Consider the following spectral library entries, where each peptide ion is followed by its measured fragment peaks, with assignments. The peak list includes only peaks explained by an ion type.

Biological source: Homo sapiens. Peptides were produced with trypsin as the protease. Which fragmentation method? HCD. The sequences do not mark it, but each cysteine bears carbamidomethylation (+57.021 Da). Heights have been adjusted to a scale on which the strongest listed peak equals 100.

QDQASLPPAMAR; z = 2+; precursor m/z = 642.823
175.119 | 8 = y1 / 200.104 | 7 = QA internal / 216.098 | 2 = a2 / 226.083 | 22 = b2-H2O / 227.067 | 15 = b2-NH3 / 244.094 | 28 = b2 /
246.156 | 9 = y2 / 266.148 | 2 = PPA internal / 315.130 | 7 = DQA internal / 354.141 | 16 = b3-H2O / 355.126 | 100 = b3-NH3 / 372.153 | 23 = b3 /
377.198 | 3 = y3 / 402.161 | 3 = DQAS internal / 425.181 | 18 = b4-H2O / 426.162 | 39 = b4-NH3 / 443.189 | 10 = b4 / 512.212 | 8 = b5-H2O /
513.196 | 18 = b5-NH3 / 530.220 | 3 = b5 / 545.286 | 21 = y5 / 625.298 | 38 = b6-H2O / 633.819 | 15 = prec-H2O^2 / 755.425 | 43 = y7 /
842.459 | 68 = y8 / 913.496 | 38 = y9 / 1024.516 | 3 = y10-NH3 / 1041.549 | 16 = y10
Estimated confidence: high, 99%